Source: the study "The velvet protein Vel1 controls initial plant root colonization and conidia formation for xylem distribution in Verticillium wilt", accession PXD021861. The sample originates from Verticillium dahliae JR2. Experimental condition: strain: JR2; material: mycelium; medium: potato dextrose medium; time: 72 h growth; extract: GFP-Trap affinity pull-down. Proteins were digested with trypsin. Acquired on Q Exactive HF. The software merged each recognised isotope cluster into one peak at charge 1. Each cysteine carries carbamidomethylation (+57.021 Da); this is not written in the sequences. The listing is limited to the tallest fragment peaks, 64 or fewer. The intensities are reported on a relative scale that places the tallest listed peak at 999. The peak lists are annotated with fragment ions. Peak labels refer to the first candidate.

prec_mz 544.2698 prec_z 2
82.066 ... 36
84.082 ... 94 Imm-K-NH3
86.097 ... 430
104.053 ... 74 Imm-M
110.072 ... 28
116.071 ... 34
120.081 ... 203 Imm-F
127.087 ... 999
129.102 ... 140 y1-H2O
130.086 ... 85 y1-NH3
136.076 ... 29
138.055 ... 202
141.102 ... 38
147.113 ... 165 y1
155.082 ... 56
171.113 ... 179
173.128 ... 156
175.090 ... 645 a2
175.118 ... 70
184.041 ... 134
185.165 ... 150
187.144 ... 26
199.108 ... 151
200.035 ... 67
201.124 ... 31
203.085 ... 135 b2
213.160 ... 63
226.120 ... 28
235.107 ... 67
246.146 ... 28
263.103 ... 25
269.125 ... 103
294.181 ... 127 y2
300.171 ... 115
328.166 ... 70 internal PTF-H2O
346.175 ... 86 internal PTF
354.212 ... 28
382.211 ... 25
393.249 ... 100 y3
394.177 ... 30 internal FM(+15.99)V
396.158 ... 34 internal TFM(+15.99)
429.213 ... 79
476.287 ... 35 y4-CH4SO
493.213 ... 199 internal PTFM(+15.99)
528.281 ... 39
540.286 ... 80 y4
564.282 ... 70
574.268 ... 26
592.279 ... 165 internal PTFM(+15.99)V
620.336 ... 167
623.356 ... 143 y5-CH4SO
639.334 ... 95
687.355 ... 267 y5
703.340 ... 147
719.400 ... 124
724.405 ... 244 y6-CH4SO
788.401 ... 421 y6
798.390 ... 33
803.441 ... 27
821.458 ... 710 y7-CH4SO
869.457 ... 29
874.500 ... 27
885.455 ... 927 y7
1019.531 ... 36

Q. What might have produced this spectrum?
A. AMPTFM(+15.99)VFK - 99%